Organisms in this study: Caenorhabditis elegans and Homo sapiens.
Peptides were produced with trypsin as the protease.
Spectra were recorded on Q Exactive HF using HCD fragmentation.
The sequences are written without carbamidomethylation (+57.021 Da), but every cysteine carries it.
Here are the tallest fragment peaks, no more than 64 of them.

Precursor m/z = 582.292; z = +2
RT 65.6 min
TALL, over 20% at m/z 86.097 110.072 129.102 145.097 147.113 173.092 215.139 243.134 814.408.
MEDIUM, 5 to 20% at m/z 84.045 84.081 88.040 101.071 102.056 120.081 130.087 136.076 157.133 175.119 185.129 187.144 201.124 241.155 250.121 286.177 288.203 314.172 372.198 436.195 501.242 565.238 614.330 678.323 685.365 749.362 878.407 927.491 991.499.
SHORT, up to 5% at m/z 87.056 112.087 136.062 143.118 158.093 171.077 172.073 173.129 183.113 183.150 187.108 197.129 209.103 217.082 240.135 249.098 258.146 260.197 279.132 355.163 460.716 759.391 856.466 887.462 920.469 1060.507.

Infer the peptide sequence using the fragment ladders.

From precursor m/z 582.292 and charge 2+, the neutral mass comes to 1162.569 Da.

y fragments, read from the C-terminus, starting with one water and one proton (19.018):
y1 175.119: +156.101 = R
y3 436.195: +261.076 = maybe C(+57.02) + T, or M(+15.99) + N; order not shown
y4 565.238: +129.043 = E
y5 678.323: +113.085 = L/I
y6 749.362: +71.039 = A
y7 878.407: +129.045 = E
y8 991.499: +113.092 = L/I
Subtract the last y ion from the whole peptide (MH+): 172.08 = maybe A + T; order not shown

b series read N-terminus first; origin at a proton (1.007):
b2 173.092: +172.085 = maybe A + T; order not shown
b3 286.177: +113.085 = L/I

What the steps support is <172.085>LEALE<261.076>R; they leave the rest open. Each L may be isoleucine.

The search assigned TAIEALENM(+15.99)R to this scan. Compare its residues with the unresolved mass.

Gap 172.085 -> TA (172.085)
Gap 261.076 -> NM(+15.99) (261.078)
Peptide mass: 1162.565 Da (calculated).

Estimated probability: 0.99
Peak annotations: y1 = 175.119, y3 = 436.195, y4 = 565.238, y5 = 678.323, y6 = 749.362, y7 = 878.407, y8 = 991.499, b2 = 173.092, b3 = 286.177, y1-NH3 = 158.093, y3-CH4SO = 372.198, y4-CH4SO = 501.242, y5-CH4SO = 614.330, y6-CH4SO = 685.365, y7-CH4SO = 814.408, y8-CH4SO = 927.491, a2 = 145.097, AIE internal = 314.172, imm. E-H2O = 84.045, imm. L/I = 86.097, imm. N = 87.056, imm. E = 102.056, imm. R-NH3 = 112.087